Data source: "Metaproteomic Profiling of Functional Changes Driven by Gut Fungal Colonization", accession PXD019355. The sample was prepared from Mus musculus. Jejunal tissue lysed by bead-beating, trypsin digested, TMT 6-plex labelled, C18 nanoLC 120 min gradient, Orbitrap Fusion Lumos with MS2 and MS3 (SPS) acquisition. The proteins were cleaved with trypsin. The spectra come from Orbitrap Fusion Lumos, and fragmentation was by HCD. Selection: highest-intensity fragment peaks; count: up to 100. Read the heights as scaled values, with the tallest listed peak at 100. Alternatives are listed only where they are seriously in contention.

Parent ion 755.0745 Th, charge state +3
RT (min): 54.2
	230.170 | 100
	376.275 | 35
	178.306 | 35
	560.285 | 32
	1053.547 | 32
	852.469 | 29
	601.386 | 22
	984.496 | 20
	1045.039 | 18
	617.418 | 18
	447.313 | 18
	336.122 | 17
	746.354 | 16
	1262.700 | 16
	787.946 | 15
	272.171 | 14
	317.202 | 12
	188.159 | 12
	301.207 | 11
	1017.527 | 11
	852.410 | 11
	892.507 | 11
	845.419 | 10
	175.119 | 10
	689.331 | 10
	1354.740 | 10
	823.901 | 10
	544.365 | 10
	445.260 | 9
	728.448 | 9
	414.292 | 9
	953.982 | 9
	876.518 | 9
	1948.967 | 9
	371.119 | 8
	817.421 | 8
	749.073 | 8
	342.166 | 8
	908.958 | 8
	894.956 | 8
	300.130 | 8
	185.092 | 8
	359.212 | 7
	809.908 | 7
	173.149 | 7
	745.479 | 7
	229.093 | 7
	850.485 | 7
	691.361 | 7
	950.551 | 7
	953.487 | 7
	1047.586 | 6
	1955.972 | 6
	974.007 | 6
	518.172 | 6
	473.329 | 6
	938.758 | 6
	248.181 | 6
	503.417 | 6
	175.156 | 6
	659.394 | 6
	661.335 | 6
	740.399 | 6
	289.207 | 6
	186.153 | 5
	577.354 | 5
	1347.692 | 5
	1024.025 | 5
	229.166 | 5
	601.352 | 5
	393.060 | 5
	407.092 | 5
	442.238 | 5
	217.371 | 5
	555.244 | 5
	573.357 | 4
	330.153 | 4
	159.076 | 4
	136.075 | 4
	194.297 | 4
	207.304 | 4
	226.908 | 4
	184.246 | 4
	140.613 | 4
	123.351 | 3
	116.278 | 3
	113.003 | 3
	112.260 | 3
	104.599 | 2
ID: [TMT6plex]-SQDEGVRPSTTMQGLAK[TMT6plex], 99%
PTMs: a TMT 6/10/11-plex tag on the N-terminus and a TMT 6/10/11-plex tag on K17 | Mass error: -1.2 ppm | Bond coverage: 13 of 16 | Neutral mass: 2262.202 Da | Specificity: one end was not made by the enzyme
Peak identities: 376.275 [y1 +K[TMT6plex]], 447.313 [y2 +A], 617.418 [y4 +GL], 745.479 [y5 +Q], 876.518 [y6 +M], 1262.700 [y10], 787.946 [y13^2 +GVR], 852.469 [y14^2 +E], 974.007 [y16^2 +QD], 317.202 [b1 +[TMT6plex]-S], 445.260 [b2 +Q], 560.285 [b3 +D], 689.331 [b4 +E], 746.354 [b5 +G], 845.419 [b6 +V], 823.901 [b13^2], 852.410 [b14^2 +G], 908.958 [b15^2 +L], 728.448 [y5-NH3], 984.496 [b7-NH3], 289.207 [a1], 661.335 [a4], 817.421 [a6], 749.073 [p-H2O^3], 442.238 [int(EGVR)], 230.170 [cleaved tag]